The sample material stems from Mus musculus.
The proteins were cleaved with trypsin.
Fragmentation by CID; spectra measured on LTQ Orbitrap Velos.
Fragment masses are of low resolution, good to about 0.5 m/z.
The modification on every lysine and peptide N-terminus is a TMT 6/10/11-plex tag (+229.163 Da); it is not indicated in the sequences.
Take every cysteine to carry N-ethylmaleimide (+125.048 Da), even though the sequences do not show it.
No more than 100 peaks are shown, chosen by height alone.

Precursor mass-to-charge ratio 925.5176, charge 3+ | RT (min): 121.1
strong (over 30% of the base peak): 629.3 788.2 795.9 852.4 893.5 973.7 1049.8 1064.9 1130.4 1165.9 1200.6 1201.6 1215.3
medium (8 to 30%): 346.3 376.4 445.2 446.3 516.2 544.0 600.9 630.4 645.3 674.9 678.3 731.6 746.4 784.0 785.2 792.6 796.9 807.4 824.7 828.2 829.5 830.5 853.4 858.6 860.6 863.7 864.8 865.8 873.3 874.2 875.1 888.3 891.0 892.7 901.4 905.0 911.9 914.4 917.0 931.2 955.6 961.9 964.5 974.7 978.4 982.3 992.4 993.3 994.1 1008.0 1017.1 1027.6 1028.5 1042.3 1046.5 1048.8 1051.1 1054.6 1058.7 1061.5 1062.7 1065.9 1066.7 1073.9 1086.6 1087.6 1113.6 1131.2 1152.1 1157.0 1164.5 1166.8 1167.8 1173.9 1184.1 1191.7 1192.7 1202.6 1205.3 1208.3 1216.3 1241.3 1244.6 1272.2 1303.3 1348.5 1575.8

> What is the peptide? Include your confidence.
NSITLTNLNPGTEYVVSIIAVNGR
How sure: 99%

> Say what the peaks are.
{"346.3": "y3", "445.2": "y4", "516.2": "y5", "629.3": "y6", "829.5": "y8", "1027.6": "y10", "788.2": "y15++", "901.4": "y17++", "645.3": "b4", "1086.6": "b8", "1200.6": "b9", "973.7": "b16++", "1017.1": "b17++", "1130.4": "b19++", "1165.9": "b20++", "1215.3": "b21++", "1272.2": "b22++", "630.4": "y6 isotope", "1201.6": "b9 isotope"}

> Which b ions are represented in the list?
b4, b8, b9, b16, b17, b19, b20, b21 and b22.